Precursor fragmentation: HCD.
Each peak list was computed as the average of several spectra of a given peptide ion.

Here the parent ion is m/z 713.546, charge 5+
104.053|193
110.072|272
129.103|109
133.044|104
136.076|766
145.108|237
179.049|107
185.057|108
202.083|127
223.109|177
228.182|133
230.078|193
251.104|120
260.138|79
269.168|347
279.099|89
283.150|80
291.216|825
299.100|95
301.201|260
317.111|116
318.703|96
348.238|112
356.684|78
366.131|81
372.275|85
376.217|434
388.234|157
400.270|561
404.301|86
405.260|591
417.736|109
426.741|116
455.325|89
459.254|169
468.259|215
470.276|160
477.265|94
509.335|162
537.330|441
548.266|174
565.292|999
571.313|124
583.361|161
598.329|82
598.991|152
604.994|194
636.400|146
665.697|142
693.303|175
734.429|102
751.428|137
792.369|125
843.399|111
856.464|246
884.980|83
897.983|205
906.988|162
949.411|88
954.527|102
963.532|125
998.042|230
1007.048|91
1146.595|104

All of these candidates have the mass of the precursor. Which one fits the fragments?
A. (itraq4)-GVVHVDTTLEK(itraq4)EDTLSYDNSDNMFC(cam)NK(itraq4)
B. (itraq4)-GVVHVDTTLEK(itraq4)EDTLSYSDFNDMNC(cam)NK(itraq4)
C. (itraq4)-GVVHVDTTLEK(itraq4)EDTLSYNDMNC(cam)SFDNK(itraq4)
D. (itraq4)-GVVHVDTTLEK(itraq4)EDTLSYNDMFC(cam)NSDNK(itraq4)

A: (itraq4)-GVVHVDTTLEK(itraq4)EDTLSYDNSDNMFC(cam)NK(itraq4). Count of matched b and y ions: 24 for A, 22 for B, 20 for C and 20 for D.

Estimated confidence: very strong
Annotated peaks: 104.053 is imm M, 110.072 is imm H, 133.044 is imm C(cam), 136.076 is imm Y, 145.108 is whole tag, 202.083 is int NS, 223.109 is int SY-CO, 230.078 is int DN, 251.104 is int SY, 269.168 is b4++, 279.099 is int YD, 283.150 is y3++, 291.216 is y1, 299.100 is int DNS-H2O, 301.201 is b2, 317.111 is int DNS, 318.703 is b5++, 356.684 is y4++, 366.131 is int SYD, 372.275 is a3, 376.217 is b6++, 388.234 is y2-NH3, 400.270 is b3, 405.260 is y2, 417.736 is b7-H2O++, 426.741 is b7++, 468.259 is b8-H2O++, 477.265 is b8++, 509.335 is a4, 537.330 is b4, 548.266 is y3-NH3, 565.292 is y3, 571.313 is b13+++, 598.329 is b10++, 604.994 is b14+++, 636.400 is b5, 734.429 is b11++, 751.428 is b6, 843.399 is y5, 856.464 is b13++, 897.983 is b14-H2O++, 906.988 is b14++, 954.527 is b15-H2O++, 963.532 is b15++, 998.042 is b16-H2O++, 1007.048 is b16++